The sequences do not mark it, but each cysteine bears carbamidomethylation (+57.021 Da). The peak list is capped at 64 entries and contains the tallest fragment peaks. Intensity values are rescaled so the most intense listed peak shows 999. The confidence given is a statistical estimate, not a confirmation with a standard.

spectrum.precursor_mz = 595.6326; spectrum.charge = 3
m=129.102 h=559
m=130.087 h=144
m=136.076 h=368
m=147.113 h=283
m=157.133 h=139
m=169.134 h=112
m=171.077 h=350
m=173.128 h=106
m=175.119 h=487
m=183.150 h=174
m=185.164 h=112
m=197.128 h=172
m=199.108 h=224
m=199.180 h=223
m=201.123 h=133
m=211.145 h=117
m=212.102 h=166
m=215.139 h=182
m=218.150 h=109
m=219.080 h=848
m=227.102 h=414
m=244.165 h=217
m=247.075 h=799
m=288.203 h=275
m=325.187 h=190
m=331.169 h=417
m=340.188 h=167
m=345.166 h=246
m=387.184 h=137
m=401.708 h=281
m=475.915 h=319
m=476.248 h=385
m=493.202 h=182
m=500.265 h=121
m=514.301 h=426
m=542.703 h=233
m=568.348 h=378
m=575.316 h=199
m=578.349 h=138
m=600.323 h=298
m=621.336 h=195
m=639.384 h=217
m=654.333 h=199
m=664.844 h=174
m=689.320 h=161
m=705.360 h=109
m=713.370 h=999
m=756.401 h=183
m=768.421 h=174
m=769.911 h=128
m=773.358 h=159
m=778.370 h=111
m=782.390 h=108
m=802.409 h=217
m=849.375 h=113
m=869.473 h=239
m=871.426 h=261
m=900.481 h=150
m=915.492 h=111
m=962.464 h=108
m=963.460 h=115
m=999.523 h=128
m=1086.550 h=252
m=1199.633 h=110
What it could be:
1. DMLPELSKDNQPEIR	0.99
Mods: none | Matched intensity: 41% | Bond coverage: 11 of 14 | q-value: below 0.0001 | Measured neutral mass: 1783.876 Da | Order taken from the database: D1-M2, N10-Q11, P12-E13
Fragment annotation: 175.119 y1; 219.080 a2; 247.075 b2; 288.203 y2; 340.188 LPE internal; 475.915 y12(3+); 476.248 y12(3+)+i; 500.265 y8(2+); 514.301 y4; 600.323 y10(2+); 664.844 y11(2+); 713.370 y12(2+); 756.401 y6; 769.911 y13(2+); 871.426 y7; 999.523 y8; 1086.550 y9; 1199.633 y10

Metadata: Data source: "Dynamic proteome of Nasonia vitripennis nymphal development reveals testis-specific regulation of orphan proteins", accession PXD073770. Taxon: Nasonia vitripennis. The enzyme used for digestion was trypsin. The instrument was Q Exactive HF.